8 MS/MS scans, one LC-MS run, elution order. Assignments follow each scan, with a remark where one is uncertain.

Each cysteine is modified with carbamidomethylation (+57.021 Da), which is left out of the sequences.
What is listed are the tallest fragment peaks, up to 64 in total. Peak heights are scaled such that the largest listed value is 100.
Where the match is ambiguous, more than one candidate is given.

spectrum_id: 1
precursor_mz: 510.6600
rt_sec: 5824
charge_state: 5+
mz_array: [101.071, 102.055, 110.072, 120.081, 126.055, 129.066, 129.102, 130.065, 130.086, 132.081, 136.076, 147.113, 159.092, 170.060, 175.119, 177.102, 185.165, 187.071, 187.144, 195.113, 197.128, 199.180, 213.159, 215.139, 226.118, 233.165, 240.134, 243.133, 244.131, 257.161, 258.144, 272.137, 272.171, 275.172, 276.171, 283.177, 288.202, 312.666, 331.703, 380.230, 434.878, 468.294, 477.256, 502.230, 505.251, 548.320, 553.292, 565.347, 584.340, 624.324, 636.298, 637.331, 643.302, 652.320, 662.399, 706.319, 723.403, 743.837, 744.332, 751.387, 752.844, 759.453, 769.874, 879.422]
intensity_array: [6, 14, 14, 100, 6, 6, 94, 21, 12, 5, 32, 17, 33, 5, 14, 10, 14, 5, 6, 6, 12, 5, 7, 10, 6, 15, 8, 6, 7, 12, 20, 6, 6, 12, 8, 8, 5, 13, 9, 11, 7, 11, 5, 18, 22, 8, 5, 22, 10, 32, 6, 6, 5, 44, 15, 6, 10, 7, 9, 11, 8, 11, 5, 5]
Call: SRGFGFVLFKESESVDKVM[Oxidation]DQK
Match confidence: 90%
Precursor mass error: +0.2 ppm; Order not fixed by the main ion series: S1-G5, L8-F9, K10-V15, D16-K17, V18-D20
Assigned peaks: 120.081 (imm(F)); 129.102 (y_1-H2O); 652.320 (b_6); 624.324 (a_6); 505.251 (b_5); 258.144 (y_2-NH3); 147.113 (y_1); 102.055 (imm(E)); 275.172 (y_2); 130.086 (y_1-NH3); 257.161 (y_2-H2O); 751.387 (b_7); 101.071 (imm(Q)); 636.298 (y_5); 477.256 (a_5); 769.874 (y_13 2+); 879.422 (y_7)

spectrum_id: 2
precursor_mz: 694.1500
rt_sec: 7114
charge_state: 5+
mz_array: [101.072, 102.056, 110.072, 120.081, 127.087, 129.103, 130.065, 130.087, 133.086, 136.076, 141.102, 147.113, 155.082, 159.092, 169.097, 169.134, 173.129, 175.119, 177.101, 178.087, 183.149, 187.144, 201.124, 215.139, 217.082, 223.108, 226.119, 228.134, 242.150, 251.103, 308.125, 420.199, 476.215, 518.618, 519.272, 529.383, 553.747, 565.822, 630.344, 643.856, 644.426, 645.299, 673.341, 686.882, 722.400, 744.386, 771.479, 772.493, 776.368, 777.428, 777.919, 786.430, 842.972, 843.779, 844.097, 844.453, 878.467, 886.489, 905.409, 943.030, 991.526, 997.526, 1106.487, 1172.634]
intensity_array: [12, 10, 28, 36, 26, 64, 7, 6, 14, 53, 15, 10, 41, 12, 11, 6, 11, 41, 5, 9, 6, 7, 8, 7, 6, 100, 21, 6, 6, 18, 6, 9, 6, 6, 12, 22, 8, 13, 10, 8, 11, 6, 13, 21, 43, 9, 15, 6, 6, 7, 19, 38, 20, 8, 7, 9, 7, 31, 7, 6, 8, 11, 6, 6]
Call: SYGPAPGAGHVQEESN[Deamidated]LSLQALESRQDDILKR
Match confidence: 50%
Could also be: SYGPAPGAGHVQ[Deamidated]EESNLSLQALESRQDDILKR (35%)
Positional isomers that this scan does not fully resolve.
Assigned peaks for the leading candidate: 223.108 (a_2); 136.076 (imm(Y)); 722.400 (y_12 2+); 155.082 (int GP); 175.119 (y_1); 786.430 (y_13 2+); 886.489 (y_15 2+); 110.072 (imm(H)); 127.087 (int GP-CO); 529.383 (y_4); 226.119 (int GPA); 686.882 (y_11 2+); 842.972 (y_14 2+); 777.919 (y_13-NH3 2+); 251.103 (b_2); 141.102 (int PA-CO); 565.822 (y_9 2+); 519.272 (int PGAGHV); 101.072 (imm(Q)); 173.129 (int LS-CO); 169.097 (int PA); 102.056 (imm(E)); 630.344 (y_10 2+); 420.199 (int PGAGH); 201.124 (int LS); 777.428 (y_13-H2O 2+); 308.125 (b_3); 242.150 (int LQ); 217.082 (int ES); 228.134 (int VQ); 476.215 (b_5); 943.030 (y_16 2+)

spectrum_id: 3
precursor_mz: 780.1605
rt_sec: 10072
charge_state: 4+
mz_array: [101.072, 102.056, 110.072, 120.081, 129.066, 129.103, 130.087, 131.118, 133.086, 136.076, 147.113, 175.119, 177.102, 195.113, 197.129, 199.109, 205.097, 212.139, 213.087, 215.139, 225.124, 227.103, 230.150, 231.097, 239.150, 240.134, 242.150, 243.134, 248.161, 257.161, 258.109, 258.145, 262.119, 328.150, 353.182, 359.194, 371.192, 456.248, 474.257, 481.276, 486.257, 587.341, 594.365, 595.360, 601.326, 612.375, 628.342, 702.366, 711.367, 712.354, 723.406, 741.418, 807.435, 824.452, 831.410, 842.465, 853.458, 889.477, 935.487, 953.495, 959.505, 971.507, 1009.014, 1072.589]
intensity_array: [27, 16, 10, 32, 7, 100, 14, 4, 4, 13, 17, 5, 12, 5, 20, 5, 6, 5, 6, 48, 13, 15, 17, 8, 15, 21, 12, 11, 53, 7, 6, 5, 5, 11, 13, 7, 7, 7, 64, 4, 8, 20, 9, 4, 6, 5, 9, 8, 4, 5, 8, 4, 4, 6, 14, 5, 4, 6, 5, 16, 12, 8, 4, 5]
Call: EIQKLETELQEATKEFQIKEDIPETK
Match confidence: 99%
Precursor mass error: +0.0 ppm; Order not fixed by the main ion series: E1-I2, K4-L5, L9-Q10, E11-A12, T13-Q17, P23-E24
Assigned peaks: 129.103 (y_1-H2O); 474.257 (y_4); 248.161 (y_2); 215.139 (a_2); 120.081 (imm(F)); 101.072 (imm(Q)); 240.134 (int KE-H2O); 587.341 (y_5); 230.150 (y_2-H2O); 147.113 (y_1); 953.495 (y_16 2+); 102.056 (a_1); 227.103 (int PE); 831.410 (y_7); 130.087 (y_1-NH3); 225.124 (b_2-H2O); 353.182 (b_3-H2O); 959.505 (y_8); 242.150 (int IQ); 243.134 (b_2); 328.150 (int PET); 594.365 (b_5-H2O); 231.097 (int ET); 486.257 (b_8 2+); 971.507 (b_8); 723.406 (b_6-H2O); 702.366 (y_6); 371.192 (b_3); 359.194 (y_3-H2O); 257.161 (int QK); 456.248 (y_4-H2O); 258.109 (int QE); 213.087 (int ET-H2O); 824.452 (b_7-H2O); 612.375 (b_5); 842.465 (b_7); 199.109 (int PE-CO); 1072.589 (y_9); 258.145 (int KE); 481.276 (b_4-H2O); 741.418 (b_6); 853.458 (y_14 2+); 1009.014 (y_17-NH3 2+)

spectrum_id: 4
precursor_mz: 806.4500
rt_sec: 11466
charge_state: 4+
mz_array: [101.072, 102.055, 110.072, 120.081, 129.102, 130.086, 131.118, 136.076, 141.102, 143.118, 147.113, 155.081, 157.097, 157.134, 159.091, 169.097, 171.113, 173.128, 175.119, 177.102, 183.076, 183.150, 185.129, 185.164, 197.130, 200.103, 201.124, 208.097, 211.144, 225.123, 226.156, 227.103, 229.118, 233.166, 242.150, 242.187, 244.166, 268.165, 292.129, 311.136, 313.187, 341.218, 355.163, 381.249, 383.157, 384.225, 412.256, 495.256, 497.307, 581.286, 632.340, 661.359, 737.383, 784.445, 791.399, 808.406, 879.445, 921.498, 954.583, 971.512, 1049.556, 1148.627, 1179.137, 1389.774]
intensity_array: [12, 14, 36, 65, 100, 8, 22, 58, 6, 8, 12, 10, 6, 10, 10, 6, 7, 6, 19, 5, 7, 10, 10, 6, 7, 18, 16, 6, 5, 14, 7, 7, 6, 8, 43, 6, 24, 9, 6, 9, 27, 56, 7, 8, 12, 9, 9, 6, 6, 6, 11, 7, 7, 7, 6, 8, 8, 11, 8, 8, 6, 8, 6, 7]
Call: IQAQLALKPGLIGNAN[Deamidated]MVGLANLHAMGIAPPK
Match confidence: 45%
Could also be: IQAQLALKPGLIGN[Deamidated]ANMVGLANLHAMGIAPPK (35%); IQAQ[Deamidated]LALKPGLIGNANMVGLANLHAMGIAPPK (5%)
Positional isomers that this scan does not fully resolve.
Assigned peaks for the leading candidate: 129.102 (y_1-H2O); 341.218 (y_3); 242.150 (b_2); 110.072 (imm(H)); 313.187 (b_3); 244.166 (y_2); 225.123 (b_2-NH3); 101.072 (imm(Q)); 147.113 (y_1); 921.498 (y_9); 268.165 (int PGL); 412.256 (y_4); 384.225 (int AQLA); 130.086 (y_1-NH3); 1148.627 (y_11); 381.249 (int PGLI); 1389.774 (y_14); 784.445 (y_8); 226.156 (y_2-H2O); 171.113 (y_3 2+); 1179.137 (y_24 2+)

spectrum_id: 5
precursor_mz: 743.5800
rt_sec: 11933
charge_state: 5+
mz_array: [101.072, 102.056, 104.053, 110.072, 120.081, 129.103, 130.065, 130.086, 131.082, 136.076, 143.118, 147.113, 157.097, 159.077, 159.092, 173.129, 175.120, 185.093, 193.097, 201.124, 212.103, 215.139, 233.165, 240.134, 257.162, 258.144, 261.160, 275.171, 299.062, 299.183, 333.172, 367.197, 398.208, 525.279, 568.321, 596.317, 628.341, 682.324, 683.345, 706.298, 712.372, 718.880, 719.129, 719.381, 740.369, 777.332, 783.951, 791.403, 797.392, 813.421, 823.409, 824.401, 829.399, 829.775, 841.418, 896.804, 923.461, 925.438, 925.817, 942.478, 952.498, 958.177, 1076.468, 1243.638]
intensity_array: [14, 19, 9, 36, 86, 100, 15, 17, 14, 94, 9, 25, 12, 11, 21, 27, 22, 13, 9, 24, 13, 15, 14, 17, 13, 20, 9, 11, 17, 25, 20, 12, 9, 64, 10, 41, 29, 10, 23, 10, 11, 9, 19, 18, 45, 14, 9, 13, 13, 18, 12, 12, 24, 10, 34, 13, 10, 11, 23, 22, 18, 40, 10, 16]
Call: RAAPEASGTPSSDAVSRLEEEMRKLQ[Deamidated]ATVQELQK
Match confidence: 40%
Could also be: RAAPEASGTPSSDAVSRLEEEMRKLQATVQ[Deamidated]ELQK (35%); RAAPEASGTPSSDAVSRLEEEMRKLQATVQELQK isolated at M+1 (10%)
Assigned peaks for the leading candidate: 129.103 (y_1-H2O); 525.279 (b_5); 740.369 (b_8); 596.317 (b_6); 841.418 (b_9); 299.183 (b_3); 147.113 (y_1); 683.345 (b_7); 333.172 (b_7-H2O 2+); 258.144 (y_2-NH3); 102.056 (imm(E)); 813.421 (a_9); 130.086 (y_1-NH3); 240.134 (int AAP); 101.072 (imm(Q)); 257.162 (y_2-H2O); 823.409 (b_9-H2O); 712.372 (a_8); 275.171 (y_2); 568.321 (a_6); 829.775 (y_21 3+); 104.053 (imm(M))

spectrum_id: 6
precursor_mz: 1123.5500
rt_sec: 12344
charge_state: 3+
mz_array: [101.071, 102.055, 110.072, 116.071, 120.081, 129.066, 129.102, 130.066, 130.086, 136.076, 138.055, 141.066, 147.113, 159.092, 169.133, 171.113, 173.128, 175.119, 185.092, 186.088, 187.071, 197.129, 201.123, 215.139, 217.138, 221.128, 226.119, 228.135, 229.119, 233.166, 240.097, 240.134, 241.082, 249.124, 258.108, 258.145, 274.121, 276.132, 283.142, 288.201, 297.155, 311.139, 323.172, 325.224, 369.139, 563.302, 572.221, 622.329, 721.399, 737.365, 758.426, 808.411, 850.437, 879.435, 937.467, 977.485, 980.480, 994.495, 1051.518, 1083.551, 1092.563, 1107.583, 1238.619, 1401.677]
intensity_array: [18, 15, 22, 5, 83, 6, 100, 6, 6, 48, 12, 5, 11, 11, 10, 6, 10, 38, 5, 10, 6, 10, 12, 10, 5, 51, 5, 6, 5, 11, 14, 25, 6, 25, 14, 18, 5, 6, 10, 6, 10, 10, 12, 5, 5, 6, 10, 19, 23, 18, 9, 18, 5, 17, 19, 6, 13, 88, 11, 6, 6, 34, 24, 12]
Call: TFGQKPVKFQLEDDGEFYMIGSEVGNYLR isolated at M+1
Match confidence: 90%
Order not fixed by the main ion series: T1-F2, G3-V7, K8-F17, G25-Y27
Assigned peaks: 994.495 (y_9); 120.081 (imm(F)); 221.128 (a_2); 136.076 (imm(Y)); 175.119 (y_1); 1107.583 (y_10); 249.124 (b_2); 240.134 (int IGS-H2O); 1238.619 (y_11); 721.399 (y_6); 937.467 (y_8); 622.329 (y_5); 101.071 (imm(Q)); 258.145 (int IGS); 808.411 (b_14-H2O 2+); 102.055 (imm(E)); 1401.677 (y_12); 201.123 (int EV-CO); 283.142 (int FY-CO); 186.088 (int GQ); 197.129 (int PV); 169.133 (int PV-CO); 311.139 (int FY); 758.426 (b_7); 288.201 (y_2); 276.132 (int FQ); 187.071 (int GE); 171.113 (int IG); 977.485 (y_9-NH3); 850.437 (y_7); 229.119 (int EV); 325.224 (int KPV)

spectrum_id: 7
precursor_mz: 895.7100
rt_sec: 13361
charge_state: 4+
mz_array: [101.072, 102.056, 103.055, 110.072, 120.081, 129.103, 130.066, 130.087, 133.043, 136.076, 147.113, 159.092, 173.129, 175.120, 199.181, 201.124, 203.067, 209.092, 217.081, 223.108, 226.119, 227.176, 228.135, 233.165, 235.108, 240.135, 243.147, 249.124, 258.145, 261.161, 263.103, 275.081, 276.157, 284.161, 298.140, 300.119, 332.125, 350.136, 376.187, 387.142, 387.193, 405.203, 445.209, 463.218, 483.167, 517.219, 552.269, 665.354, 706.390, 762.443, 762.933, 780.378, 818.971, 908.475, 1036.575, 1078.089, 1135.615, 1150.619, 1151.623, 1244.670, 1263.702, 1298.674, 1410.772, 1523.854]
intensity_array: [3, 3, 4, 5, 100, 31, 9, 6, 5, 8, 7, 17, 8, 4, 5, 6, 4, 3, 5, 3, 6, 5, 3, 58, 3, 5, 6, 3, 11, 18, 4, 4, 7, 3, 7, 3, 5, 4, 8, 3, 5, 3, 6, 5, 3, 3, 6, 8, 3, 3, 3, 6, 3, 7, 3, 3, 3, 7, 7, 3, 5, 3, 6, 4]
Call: LFDSICNNKWFTDTSIILFLNKKDLFEEK isolated at M+1
Match confidence: 30%
Could also be: LFDSICN[Deamidated]NKWFTDTSIILFLNKKDLFEEK (30%); LFDSICNN[Deamidated]KWFTDTSIILFLNKKDLFEEK (25%)
Assigned peaks for the leading candidate: 120.081 (imm(F)); 233.165 (a_2); 129.103 (y_1-H2O); 261.161 (b_2); 159.092 (imm(W)); 258.145 (y_2-H2O); 130.066 (y_2-NH3 2+); 173.129 (int SI-CO); 376.187 (b_3); 665.354 (y_5); 1151.623 (y_9 13C); 147.113 (y_1); 1150.619 (y_9); 276.157 (y_2); 908.475 (y_7); 780.378 (y_6); 130.087 (y_1-NH3); 201.124 (int SI); 1410.772 (y_11); 445.209 (b_4-H2O); 243.147 (b_2-H2O); 552.269 (y_4); 387.193 (y_3-H2O); 1263.702 (y_10); 227.176 (int II); 217.081 (int TD); 199.181 (int II-CO); 463.218 (b_4); 133.043 (imm(C(cam))); 332.125 (int FDS-H2O); 275.081 (int CN); 263.103 (int FD); 350.136 (int FDS); 1523.854 (y_12); 203.067 (int DS); 1036.575 (y_8); 235.108 (int FD-CO); 102.056 (imm(E)); 405.203 (y_3); 818.971 (y_13 2+); 517.219 (int CNNK); 228.135 (int LN); 249.124 (int FT)

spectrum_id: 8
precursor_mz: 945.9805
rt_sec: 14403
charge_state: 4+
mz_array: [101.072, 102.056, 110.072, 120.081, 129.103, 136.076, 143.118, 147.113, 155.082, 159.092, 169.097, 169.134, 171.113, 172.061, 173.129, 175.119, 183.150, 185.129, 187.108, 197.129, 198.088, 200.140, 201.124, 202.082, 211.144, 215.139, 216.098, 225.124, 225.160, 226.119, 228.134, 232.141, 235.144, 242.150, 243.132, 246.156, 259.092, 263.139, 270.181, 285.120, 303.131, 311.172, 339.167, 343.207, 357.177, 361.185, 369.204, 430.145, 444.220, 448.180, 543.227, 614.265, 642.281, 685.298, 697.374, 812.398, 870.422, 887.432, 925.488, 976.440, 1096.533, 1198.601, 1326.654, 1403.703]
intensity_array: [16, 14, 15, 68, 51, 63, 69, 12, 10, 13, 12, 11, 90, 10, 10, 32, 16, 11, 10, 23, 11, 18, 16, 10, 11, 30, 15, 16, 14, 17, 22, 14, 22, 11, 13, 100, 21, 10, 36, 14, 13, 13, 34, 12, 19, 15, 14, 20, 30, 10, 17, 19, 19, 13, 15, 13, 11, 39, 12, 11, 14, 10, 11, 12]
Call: AVVYSNTIQSIMAIVKAMGNLQIDFADPSRADDAR
Match confidence: 60%
Assigned peaks: 246.156 (y_2); 171.113 (b_2); 143.118 (a_2); 120.081 (imm(F)); 136.076 (imm(Y)); 887.432 (y_8); 270.181 (b_3); 175.119 (y_1); 215.139 (int TI); 444.220 (y_8 2+); 197.129 (int TI-H2O); 235.144 (int VY-CO); 228.134 (int NL); 357.177 (int QID); 642.281 (int PSRADD); 200.140 (int KA); 201.124 (int SI); 101.072 (imm(Q)); 361.185 (y_3); 216.098 (int NT); 285.120 (int SNT-H2O); 303.131 (int SNT); 198.088 (int NT-H2O); 242.150 (int IQ); 185.129 (int AI); 263.139 (int VY); 202.082 (int SN); 173.129 (int SI-CO)

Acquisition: This one is from Homo sapiens. Conditions of this sample: material: peripheral blood mononuclear cells; treatment: inflammatory stimulation; extract: nuclear proteins; method: Q Exactive LC-MS/MS. Protease used: trypsin. The fragmentation method was HCD.